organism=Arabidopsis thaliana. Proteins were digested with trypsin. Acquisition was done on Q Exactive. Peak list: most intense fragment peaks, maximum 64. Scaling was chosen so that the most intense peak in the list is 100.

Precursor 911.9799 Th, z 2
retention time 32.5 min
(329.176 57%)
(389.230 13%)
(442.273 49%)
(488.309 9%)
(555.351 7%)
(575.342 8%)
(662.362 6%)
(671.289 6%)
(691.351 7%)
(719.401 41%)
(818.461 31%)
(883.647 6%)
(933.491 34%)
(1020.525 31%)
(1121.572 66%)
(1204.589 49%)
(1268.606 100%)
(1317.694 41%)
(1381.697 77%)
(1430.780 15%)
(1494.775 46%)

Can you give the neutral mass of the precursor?
1821.945 Da, calculated as (m/z − 1.00728) × 2.

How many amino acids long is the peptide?
The peptide has 17 residues.

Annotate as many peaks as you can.
  488.309 y4
  555.351 b5
  575.342 y5
  691.351 y13++
  719.401 y7
  818.461 y8
  933.491 y9
  1020.525 y10
  1121.572 y11
  1268.606 y12
  1317.694 y13-CH4SO
  1381.697 y13
  1430.780 y14-CH4SO
  1494.775 y14

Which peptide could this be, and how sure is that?
* NTLLIM(+15.99)TSN(+0.98)VGSSVIEK | 99%

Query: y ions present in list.
y4, y5, y7, y8, y9, y10, y11, y12, y13 and y14.

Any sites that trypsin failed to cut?
No, none.

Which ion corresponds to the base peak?
m/z 1268.606 corresponds to y12, i.e. the last 12 residues (MTSNVGSSVIEK), charge 1+.

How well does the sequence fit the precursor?
The deviation from the calculated m/z of 911.9770 is +3.2 ppm.